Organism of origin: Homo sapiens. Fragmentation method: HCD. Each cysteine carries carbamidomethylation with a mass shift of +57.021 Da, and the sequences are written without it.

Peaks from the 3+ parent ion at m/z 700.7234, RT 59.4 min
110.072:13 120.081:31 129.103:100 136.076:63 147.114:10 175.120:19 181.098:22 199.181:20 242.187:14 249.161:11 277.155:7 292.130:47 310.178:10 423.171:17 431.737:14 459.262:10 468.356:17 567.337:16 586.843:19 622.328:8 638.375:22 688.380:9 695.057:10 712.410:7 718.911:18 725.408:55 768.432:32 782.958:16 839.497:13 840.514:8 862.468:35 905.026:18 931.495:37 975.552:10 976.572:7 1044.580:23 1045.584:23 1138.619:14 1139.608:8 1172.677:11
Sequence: YQMLKGLKYIHSAGVVHR
Reliability: very high
Close rivals: nothing close
Mods: none
Monoisotopic mass: 2099.1462 Da
From protein: Mitogen-activated protein kinase 13 (MAPK13, O15264)
Position in protein: 132-149
Peak assignments:
ion	m/z
Y immonium	136.076
y7	725.408
b2	292.130
y8	862.468
y6	638.375
y1	175.120
y16++	905.026
y13++	718.911
b3	423.171
y14++	782.958
y5	567.337
y8++	431.737
internal LK	242.187
y10	1138.619
H immonium	110.072
y15++	839.497
internal YI-CO	249.161
y9	975.552
b11++	688.380
internal YI	277.155